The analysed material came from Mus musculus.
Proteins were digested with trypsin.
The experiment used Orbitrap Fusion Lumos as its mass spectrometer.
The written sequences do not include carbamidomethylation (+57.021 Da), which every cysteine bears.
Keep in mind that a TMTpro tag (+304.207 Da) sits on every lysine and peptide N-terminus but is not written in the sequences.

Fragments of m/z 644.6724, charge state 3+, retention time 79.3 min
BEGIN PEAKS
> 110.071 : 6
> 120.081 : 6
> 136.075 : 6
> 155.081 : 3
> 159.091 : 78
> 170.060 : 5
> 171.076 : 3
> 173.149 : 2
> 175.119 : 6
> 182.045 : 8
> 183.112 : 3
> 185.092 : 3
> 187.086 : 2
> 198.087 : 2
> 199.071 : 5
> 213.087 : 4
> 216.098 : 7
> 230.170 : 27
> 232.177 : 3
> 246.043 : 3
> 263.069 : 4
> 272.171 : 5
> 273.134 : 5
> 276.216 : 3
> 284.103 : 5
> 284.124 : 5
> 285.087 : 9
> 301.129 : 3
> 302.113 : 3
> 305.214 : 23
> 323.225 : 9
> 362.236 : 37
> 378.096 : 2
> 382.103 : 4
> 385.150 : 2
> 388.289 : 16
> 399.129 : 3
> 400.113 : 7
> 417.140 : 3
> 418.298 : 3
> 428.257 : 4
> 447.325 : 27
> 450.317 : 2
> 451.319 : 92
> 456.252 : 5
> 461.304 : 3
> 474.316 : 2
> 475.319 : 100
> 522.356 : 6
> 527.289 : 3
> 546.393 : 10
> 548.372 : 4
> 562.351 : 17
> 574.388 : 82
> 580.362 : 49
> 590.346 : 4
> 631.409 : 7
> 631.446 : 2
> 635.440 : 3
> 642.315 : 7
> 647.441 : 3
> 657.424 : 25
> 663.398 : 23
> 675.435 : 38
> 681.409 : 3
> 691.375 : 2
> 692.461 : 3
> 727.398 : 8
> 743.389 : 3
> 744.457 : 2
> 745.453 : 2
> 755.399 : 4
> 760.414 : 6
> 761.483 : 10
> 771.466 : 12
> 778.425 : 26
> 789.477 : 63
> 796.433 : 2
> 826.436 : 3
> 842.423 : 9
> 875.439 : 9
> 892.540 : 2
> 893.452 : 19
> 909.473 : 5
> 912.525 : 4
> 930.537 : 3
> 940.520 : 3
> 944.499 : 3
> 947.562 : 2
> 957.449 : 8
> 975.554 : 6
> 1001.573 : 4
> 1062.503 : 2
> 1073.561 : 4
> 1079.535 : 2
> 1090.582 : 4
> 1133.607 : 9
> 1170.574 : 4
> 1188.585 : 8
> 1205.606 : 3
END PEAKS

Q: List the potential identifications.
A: GIVTNWDDM[Oxidation]EK 0.99

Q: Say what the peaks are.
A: 159.09 W immonium, 198.09 internal TN-H2O, 216.10 internal TN, 263.07 internal DM[Oxidation], 273.13 internal NW-CO, 301.13 internal NW, 302.11 internal WD, 305.21 cleaved tag, 362.24 b1, 378.10 internal DDM[Oxidation], 417.14 internal WDD, 447.33 a2, 451.32 y1, 475.32 b2, 546.39 a3, 562.35 y2-H2O, 574.39 b3, 580.36 y2, 647.44 a4, 657.42 b4-H2O, 663.40 y3-CH4SO, 675.44 b4, 727.40 y3, 761.48 a5, 771.47 b5-H2O, 778.43 y4-CH4SO, 789.48 b5, 842.42 y4, 893.45 y5-CH4SO, 947.56 a6, 957.45 y5, 975.55 b6, 1073.56 b7-NH3, 1079.54 y6-CH4SO, 1090.58 b7, 1188.59 b8-NH3, 1205.61 b8